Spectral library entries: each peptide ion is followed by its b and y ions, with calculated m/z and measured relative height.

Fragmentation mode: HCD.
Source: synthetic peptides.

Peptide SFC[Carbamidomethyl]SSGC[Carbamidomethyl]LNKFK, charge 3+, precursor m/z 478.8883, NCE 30
147.113 300 y1
235.108 198 b2
294.181 225 y2
395.138 26 b3
422.276 61 y3
433.731 128 y7++
477.247 210 y8++
520.763 471 y9++
536.319 170 y4
600.779 999 y10++
649.403 105 y5
674.313 89 y11++
809.434 85 y6
866.455 187 y7
953.487 293 y8
1040.519 111 y9

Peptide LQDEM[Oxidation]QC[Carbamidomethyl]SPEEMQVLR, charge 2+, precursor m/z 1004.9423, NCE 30
175.119 258 y1
242.150 251 b2
288.203 203 y2
357.177 160 b3
387.271 192 y3
486.219 94 b4
501.258 15 y8++
515.330 177 y4
633.255 76 b5
646.370 261 y5
761.313 47 b6
762.336 23 y12++
775.413 173 y6
904.456 62 y7
1001.508 999 y8
1088.541 659 y9
1248.571 482 y10
1376.630 250 y11
1523.665 69 y12
1767.735 17 y14

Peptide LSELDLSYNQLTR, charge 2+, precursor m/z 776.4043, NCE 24
175.119 93 y1
201.123 184 b2
276.167 138 y2
330.166 401 b3
389.251 110 y3
443.250 129 b4
497.769 15 y8++
517.309 97 y4
555.283 13 y9++
558.277 385 b5
611.825 57 y10++
631.352 412 y5
671.361 137 b6
676.346 94 y11++
719.862 50 y12++
758.393 164 b7
794.416 798 y6
881.448 999 y7
921.456 54 b8
994.532 459 y8
1035.499 24 b9
1109.559 655 y9
1163.558 29 b10
1222.643 245 y10
1276.642 27 b11
1351.685 104 y11
1438.717 55 y12

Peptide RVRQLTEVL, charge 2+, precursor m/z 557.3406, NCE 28
132.102 106 y1
231.170 141 y2
270.672 35 b4++
327.214 64 b5++
360.213 88 y3
377.738 46 b6++
412.278 62 b3
442.259 999 b7++
491.793 451 b8++
540.336 54 b4
957.573 72 y8

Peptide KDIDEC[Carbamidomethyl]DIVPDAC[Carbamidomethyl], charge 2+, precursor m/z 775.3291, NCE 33
179.048 624 y1
244.129 33 b2
250.086 512 y2
357.213 63 b3
365.113 110 y3
438.674 6 b7++
462.165 999 y4
472.240 96 b4
561.234 69 y5
601.283 55 b5
761.313 55 b6
876.340 222 b7
989.424 184 b8
1088.493 196 b9
1300.573 8 b11
1371.610 7 b12

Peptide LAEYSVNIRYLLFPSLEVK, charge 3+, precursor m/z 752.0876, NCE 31
147.113 196 y1
185.128 999 b2
246.181 341 y2
314.171 369 b3
336.700 73 y6++
375.224 96 y3
410.234 20 y7++
477.234 26 b4
488.308 54 y4
575.340 55 y5
605.317 44 b10++
672.393 745 y6
682.900 74 y11++
718.401 17 b12++
739.443 20 y12++
796.464 195 y13++
819.461 273 y7
845.998 229 y14++
889.514 694 y15++
932.545 143 y8
971.046 711 y16++
1035.567 776 y17++
1045.629 20 y9
1071.086 418 y18++
1208.693 18 y10
1209.626 50 b10
1322.710 24 b11
1435.794 17 b12

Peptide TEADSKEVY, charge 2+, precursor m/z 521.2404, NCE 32
182.081 687 y1
231.098 999 b2
281.150 74 y2
302.135 87 b3
417.162 40 b4
538.287 59 y4
625.319 239 y5
632.289 72 b6
740.346 168 y6
761.331 193 b7
811.383 636 y7
860.400 142 b8
940.426 96 y8

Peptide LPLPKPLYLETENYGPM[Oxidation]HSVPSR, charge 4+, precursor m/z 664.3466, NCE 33
175.119 143 y1
211.144 999 b2
262.151 55 y2
324.228 144 b3
341.685 48 y6++
359.204 795 y3
380.260 32 b7++
458.272 148 y4
461.792 102 b8++
463.729 197 y8++
492.240 433 y9++
518.334 55 b9++
545.304 299 y5
549.376 59 b5
573.772 234 y10++
582.855 43 b10++
630.793 208 y11++
682.363 247 y6
695.314 142 y12++
702.670 149 y18+++
745.369 82 y19+++
745.838 327 y13++
759.513 56 b7
766.061 46 b20+++
777.719 123 y20+++
810.360 207 y14++
815.414 55 y21+++
829.398 54 y7
866.902 121 y15++
922.576 185 b8
926.451 118 y8
948.433 97 y16++
983.473 208 y9
1053.502 238 y18++
1146.536 51 y10

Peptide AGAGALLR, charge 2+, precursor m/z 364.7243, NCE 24
129.066 442 b2
175.119 76 y1
200.103 142 b3
236.666 20 y4++
257.124 60 b4
265.176 23 y5++
288.203 101 y2
300.695 94 y6++
328.162 31 b5
329.206 19 y7++
401.287 256 y3
441.246 7 b6
472.324 228 y4
529.346 999 y5
600.383 387 y6
657.404 399 y7

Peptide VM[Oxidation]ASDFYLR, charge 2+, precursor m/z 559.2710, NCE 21
175.119 67 y1
247.111 778 b2
288.203 46 y2
318.148 221 b3
405.180 54 b4
436.219 4 y7++
451.266 54 y3
509.737 601 y8++
520.207 54 b5
598.335 104 y4
667.276 14 b6
713.362 89 y5
800.394 241 y6
830.339 12 b7
871.431 999 y7
943.423 13 b8
1018.466 59 y8

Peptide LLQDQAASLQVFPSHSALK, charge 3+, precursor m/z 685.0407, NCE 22
147.113 15 y1
227.175 319 b2
355.234 109 b3
370.208 53 y7++
418.266 8 y4
443.743 88 y8++
470.261 58 b4
493.277 28 y9++
557.306 39 y10++
598.320 70 b5
613.848 34 y11++
642.357 17 y6
657.364 143 y12++
669.357 48 b6
692.883 196 y13++
728.401 282 y14++
739.410 332 y7
740.394 94 b7
792.431 159 y15++
827.426 40 b8
849.944 541 y16++
886.478 200 y8
913.973 999 y17++
940.510 18 b9
954.005 9 b18++
970.515 84 y18++
985.547 86 y9
1068.568 58 b10
1113.605 45 y10
1167.637 51 b11
1226.689 10 y11
1313.721 15 y12
1314.705 10 b12

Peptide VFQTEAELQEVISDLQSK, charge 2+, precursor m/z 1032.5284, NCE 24
147.113 47 y1
234.145 267 y2
247.144 126 b2
362.203 211 y3
375.203 313 b3
475.287 220 y4
476.250 189 b4
590.314 258 y5
605.293 259 b5
676.330 165 b6
677.346 999 y6
790.430 625 y7
805.373 357 b7
889.499 374 y8
909.460 188 y16++
918.457 314 b8
982.994 30 y17++
1018.542 475 y9
1046.515 155 b9
1146.600 706 y10
1175.558 265 b10
1259.684 539 y11
1274.626 228 b11
1387.710 126 b12
1388.727 526 y12
1459.764 590 y13
1588.807 207 y14
1689.854 243 y15
1817.913 27 y16